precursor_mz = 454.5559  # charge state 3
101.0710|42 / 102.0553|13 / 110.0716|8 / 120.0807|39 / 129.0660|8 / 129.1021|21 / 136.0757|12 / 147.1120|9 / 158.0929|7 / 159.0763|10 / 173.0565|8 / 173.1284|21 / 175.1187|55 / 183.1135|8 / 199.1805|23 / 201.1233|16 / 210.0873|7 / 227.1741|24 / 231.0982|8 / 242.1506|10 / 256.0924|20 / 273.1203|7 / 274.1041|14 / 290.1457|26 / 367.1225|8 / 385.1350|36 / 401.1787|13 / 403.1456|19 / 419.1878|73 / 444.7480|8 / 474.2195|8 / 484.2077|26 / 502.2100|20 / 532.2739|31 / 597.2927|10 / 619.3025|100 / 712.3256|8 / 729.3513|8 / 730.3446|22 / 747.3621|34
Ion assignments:
mz,ion
175.1187,y1
290.1457,y2
419.1878,y3
532.2739,y4
619.3025,y5
747.3621,y6
173.0565,b2
274.1041,b3
403.1456,b4
502.2100,b5
158.0929,y1-NH3
273.1203,y2-NH3
401.1787,y3-H2O
729.3513,y6-H2O
256.0924,b3-H2O
385.1350,b4-H2O
484.2077,b5-H2O
597.2927,b6-H2O
474.2195,a5
159.0763,internal-GT
173.1284,internal-SI-CO
183.1135,internal-SI-H2O
201.1233,internal-SI
231.0982,internal-TE
242.1506,internal-LQ
101.0710,imm Q
102.0553,imm E
Call: DGTEVLQSIEDR, 0.99
Calculated monoisotopic mass: 1360.6470 Da
Explained intensity: 77%
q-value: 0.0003
Stretches of unproven order: D1-G2

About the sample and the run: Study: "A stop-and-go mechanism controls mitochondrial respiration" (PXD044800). Source species: Saccharomyces cerevisiae. Sample details: material: mitochondria. Proteins were proteolysed with trypsin. Which instrument? Orbitrap Exploris 480.